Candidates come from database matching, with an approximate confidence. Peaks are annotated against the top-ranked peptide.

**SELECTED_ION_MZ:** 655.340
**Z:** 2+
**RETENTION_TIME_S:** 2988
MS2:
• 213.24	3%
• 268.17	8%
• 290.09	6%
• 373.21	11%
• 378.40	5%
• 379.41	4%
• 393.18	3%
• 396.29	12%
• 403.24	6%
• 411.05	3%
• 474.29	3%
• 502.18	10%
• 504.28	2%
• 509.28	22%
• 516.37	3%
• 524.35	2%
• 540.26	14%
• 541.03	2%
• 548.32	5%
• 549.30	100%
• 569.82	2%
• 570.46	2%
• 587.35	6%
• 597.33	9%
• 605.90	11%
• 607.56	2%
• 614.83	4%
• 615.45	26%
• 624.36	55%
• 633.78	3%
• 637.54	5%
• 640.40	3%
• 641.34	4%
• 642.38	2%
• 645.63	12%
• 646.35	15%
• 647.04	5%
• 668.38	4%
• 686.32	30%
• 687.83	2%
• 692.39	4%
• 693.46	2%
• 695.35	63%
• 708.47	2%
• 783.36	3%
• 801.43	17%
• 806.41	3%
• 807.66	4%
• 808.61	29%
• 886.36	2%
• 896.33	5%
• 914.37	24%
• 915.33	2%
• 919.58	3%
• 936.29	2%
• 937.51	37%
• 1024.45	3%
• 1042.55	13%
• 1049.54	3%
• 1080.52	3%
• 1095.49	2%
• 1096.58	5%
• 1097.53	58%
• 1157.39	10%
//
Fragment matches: y2 = 268.17 | y3 = 396.29 | y4 = 509.28 | y5 = 624.36 | y6 = 695.35 | y7 = 808.61 | y8 = 937.51 | y9 = 1097.53 | y9^2 = 549.30 | y10^2 = 605.90 | b2 = 213.24 | b3 = 373.21 | b4 = 502.18 | b5 = 615.45 | b6 = 686.32 | b7 = 801.43 | b8 = 914.37 | b9 = 1042.55 | y8-18 = 919.58 | y9-17 = 1080.52 | y9-18^2 = 540.26 | b5-18 = 597.33 | b6-18 = 668.38 | b7-18 = 783.36 | b9-18 = 1024.45 | a4 = 474.29 | a5 = 587.35 | precursor-18^2 = 646.35 | b8 iso1 = 915.33
Top candidate: VLC(+57.02)ELADLQDK(+6.02) (confidence 99%)
Elemental formula: C49[13C]6H94N14O20S; Theoretical neutral mass: 1308.6691 Da; Explained intensity: 82%; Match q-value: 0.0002; Taxon: Mus musculus; Neutral mass: 1308.665 Da; Order not shown by the fragments: D10-K11

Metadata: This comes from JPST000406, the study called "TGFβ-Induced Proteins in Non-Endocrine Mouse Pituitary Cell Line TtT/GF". Sample: Mus musculus. The peptides result from digestion with trypsin. Note that the instrument was LTQ Orbitrap. Fragment m/z values are accurate only to about 0.5.